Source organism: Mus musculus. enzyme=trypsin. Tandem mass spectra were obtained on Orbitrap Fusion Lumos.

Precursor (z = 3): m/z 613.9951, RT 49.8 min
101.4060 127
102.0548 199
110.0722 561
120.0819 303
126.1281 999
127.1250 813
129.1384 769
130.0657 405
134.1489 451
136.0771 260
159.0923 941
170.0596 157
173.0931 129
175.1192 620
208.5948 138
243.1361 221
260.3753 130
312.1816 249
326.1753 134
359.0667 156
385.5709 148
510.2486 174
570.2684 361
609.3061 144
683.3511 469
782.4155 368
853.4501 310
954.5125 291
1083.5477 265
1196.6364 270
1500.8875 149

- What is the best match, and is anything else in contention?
  WGTLSVLETAVLEEHR, probability 99%

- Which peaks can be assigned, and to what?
  102.0548 -> imm. E | 110.0722 -> imm. H | 159.0923 -> imm. W | 173.0931 -> int(TA) | 175.1192 -> y1 | 243.1361 -> int(LE) | 312.1816 -> y2 | 570.2684 -> y4 | 683.3511 -> y5 | 782.4155 -> y6 | 853.4501 -> y7 | 954.5125 -> y8 | 1083.5477 -> y9 | 1196.6364 -> y10